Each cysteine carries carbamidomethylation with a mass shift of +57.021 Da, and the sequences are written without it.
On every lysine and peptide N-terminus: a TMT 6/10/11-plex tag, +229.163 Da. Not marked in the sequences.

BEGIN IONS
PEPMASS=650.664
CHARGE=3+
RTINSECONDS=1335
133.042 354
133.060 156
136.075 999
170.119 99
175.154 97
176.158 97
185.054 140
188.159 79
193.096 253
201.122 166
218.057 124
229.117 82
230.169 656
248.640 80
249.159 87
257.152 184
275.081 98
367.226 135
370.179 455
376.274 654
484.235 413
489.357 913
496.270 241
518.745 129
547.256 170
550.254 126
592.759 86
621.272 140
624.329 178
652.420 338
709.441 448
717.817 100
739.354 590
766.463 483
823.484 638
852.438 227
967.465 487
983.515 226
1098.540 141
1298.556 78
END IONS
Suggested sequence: HEQDLDCGGGYIK, 0.99
Chemical formula: C78[13C]8H134N20[15N]2O27S
Matched intensity: 85%
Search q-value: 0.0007
Neutral mass: 1948.970 Da
Stretches of unproven order: none
Assignments: 136.075 [Y immonium], 489.357 [y2], 230.169 [cleaved tag], 376.274 [y1], 823.484 [y6], 739.354 [b4], 967.465 [b6], 766.463 [y5], 370.179 [b4^2], 709.441 [y4], 484.235 [b6^2], 133.042 [C(cam) immonium], 652.420 [y3], 496.270 [b2], 852.438 [b5], 983.515 [y7], 624.329 [b3], 201.122 [int. DL-28], 1098.540 [y8], 621.272 [b9^2], 367.226 [b1], 218.057 [int. CG], 275.081 [int. CGG], 592.759 [b8^2], 229.117 [int. DL], 248.640 [b2^2], 1298.556 [b10]

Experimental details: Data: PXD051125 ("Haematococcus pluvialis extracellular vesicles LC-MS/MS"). Recorded for this sample: organism: Haematococcus pluvialis; material: extracellular vesicles from culture medium; treatment: high light (350 µmol/m2/s) and sodium acetate (45 mM) stress; extract: exosome protein extraction kit, tryptic peptides; method: TMT labelling, HPLC fractionation, LC-MS/MS. Proteins were digested with trypsin.